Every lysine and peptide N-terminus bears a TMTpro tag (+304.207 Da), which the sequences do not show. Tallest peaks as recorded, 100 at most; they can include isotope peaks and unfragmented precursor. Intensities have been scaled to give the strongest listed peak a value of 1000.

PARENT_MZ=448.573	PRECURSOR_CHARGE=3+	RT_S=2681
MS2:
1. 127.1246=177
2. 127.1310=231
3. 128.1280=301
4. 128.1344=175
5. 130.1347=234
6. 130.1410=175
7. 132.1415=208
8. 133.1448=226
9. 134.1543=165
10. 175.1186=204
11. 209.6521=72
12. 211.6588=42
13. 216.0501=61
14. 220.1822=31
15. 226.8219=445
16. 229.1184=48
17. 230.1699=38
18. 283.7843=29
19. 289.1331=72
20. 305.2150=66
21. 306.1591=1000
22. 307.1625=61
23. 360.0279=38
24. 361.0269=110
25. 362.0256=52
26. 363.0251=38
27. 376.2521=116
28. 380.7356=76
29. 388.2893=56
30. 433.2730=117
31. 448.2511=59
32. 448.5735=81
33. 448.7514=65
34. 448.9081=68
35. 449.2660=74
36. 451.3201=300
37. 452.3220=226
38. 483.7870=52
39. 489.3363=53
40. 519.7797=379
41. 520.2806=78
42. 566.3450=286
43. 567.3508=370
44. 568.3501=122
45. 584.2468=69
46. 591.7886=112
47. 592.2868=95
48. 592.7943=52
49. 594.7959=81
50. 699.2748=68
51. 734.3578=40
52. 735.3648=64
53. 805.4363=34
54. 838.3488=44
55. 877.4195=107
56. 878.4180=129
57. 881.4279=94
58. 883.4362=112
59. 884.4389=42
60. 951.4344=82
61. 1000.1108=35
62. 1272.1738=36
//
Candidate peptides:
  ALRDYDMR [99%]
PTMs: only the fixed ones | Chemical formula: C51[13C]7H95N15[15N]2O17S | Calculated mass: 1342.6988 Da | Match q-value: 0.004 | Source protein: Imidazolonepropionase (hutI, Q6MJP9) | Precursor neutral mass: 1342.697 Da
Fragment annotation: 127.12 = reporter, 127.13 = reporter, 128.13 = reporter, 128.13 = reporter, 130.13 = reporter, 130.14 = reporter, 132.14 = reporter, 133.14 = reporter, 134.15 = reporter, 175.12 = y1, 289.13 = y2-NH3, 305.22 = intact tag, 306.16 = y2, 307.16 = y2 isotope, 376.25 = b1, 380.74 = b4++, 448.57 = p+++, 448.91 = p+++ isotope, 489.34 = b2, 519.78 = b6++, 520.28 = b6++ isotope, 584.25 = y4, 699.27 = y5, 838.35 = y6-NH3, 951.43 = y7-NH3

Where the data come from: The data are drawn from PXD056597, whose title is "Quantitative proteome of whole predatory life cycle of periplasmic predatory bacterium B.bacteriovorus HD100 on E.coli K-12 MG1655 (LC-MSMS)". The sample material stems from Bdellovibrio bacteriovorus HD100. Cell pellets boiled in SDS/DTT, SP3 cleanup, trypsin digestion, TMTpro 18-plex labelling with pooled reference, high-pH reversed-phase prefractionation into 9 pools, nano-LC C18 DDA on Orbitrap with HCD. Recorded for this sample: strain: HD100 and K-12 MG1655; material: cell pellet; genotype: wild type; medium: Ca/HEPES buffer. The digestion used trypsin. The mass spectrometer used for acquisition was Orbitrap Fusion Lumos.